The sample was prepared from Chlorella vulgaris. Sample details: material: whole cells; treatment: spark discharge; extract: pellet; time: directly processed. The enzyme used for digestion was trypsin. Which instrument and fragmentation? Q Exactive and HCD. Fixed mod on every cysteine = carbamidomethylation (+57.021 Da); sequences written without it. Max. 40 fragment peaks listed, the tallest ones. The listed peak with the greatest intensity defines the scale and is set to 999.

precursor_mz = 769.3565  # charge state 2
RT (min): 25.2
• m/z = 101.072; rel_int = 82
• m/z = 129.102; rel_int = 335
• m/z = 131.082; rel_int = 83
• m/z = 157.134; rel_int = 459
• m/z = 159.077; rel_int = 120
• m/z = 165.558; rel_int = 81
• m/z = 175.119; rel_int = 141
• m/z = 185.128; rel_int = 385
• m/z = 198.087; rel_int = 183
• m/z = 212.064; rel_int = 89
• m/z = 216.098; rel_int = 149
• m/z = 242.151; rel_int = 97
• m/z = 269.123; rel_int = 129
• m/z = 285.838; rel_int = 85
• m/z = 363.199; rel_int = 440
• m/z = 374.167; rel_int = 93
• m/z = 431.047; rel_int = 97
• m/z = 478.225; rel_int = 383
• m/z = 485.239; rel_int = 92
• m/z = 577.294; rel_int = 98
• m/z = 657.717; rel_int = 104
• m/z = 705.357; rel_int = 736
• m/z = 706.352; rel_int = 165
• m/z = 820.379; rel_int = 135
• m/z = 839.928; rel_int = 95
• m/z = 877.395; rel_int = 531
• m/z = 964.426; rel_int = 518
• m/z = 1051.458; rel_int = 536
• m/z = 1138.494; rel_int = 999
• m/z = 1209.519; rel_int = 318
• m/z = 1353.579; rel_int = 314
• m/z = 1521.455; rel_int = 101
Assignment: LAGSASSSGN(deam)GAVDTSR (prob. 99%)
Calculated monoisotopic mass: 1536.7016 Da | Error: -2.0 ppm | Intensity explained: 81% | Bond coverage: 13 of 16 | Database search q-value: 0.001 | Protein match: Uncharacterized protein (D9Q98_007009, A0A9D4YUI9) | Stretches of unproven order: L1-A2, G11-A12, T15-S16
Assignments: 1138.494 (y12) | 705.357 (y7) | 1051.458 (y11) | 877.395 (y9) | 964.426 (y10) | 157.134 (a2) | 363.199 (y3) | 185.128 (b2) | 478.225 (y4) | 1209.519 (y13) | 1353.579 (y15) | 198.087 (AGS-H2O internal) | 216.098 (AGS internal) | 175.119 (y1) | 820.379 (y8) | 159.077 (SA internal) | 577.294 (y5) | 242.151 (b3) | 131.082 (SA-CO internal)